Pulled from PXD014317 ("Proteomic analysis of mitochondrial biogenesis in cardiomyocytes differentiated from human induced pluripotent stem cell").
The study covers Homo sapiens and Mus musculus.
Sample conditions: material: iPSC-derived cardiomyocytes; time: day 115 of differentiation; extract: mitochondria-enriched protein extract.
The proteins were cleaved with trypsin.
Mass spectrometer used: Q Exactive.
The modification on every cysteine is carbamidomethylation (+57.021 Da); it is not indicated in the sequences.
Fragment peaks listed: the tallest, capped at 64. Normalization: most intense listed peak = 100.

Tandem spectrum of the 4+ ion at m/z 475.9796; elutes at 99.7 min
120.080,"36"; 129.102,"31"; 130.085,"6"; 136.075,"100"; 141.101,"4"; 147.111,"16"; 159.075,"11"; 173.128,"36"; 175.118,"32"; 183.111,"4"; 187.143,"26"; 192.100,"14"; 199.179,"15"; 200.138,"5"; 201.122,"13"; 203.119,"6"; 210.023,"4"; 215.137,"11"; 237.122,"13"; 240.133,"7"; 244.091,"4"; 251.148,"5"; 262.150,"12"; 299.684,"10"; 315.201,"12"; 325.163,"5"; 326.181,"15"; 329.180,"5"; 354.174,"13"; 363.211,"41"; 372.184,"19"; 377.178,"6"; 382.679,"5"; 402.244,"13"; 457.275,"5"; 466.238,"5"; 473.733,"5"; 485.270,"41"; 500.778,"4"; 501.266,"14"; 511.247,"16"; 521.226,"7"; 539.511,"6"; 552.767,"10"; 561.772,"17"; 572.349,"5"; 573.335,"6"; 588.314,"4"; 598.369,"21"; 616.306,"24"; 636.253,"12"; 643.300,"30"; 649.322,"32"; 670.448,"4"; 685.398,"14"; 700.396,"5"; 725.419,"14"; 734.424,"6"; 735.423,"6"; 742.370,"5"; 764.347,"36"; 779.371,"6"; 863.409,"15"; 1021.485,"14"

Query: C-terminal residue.
K = lysine.

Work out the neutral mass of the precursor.
1899.889 Da, the result of (m/z minus 1.00728) times 4.

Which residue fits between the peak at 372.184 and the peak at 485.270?
Taking the difference yields 113.086, in agreement with leucine or isoleucine (L/I), residue mass 113.084.

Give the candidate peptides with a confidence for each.
KGADIMYTGTVDCWRK [near certain]

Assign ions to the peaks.
b3-H2O 2+: 120.080
y1-H2O: 129.102
y1-NH3: 130.085
imm Y: 136.075
y1: 147.111
TG internal: 159.075
TV-CO internal: 173.128
TV-H2O internal: 183.111
TV internal: 201.122
b3-NH3: 240.133
GAD internal: 244.091
y4 2+: 325.163
b4-H2O: 354.174
b4: 372.184
y5 2+: 382.679
a5: 457.275
y7-H2O 2+: 473.733
b5: 485.270
y8 2+: 511.247
y9-H2O 2+: 552.767
y9 2+: 561.772
a6: 588.314
b6: 616.306
y10 2+: 643.300
y4: 649.322
y5: 764.347
b7: 779.371
y6: 863.409
y8: 1021.485

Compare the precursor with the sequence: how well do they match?
From the calculated m/z, 475.9816, an error of -4.1 ppm follows.

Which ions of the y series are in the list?
y1, y4, y5, y6, y8, y9 and y10.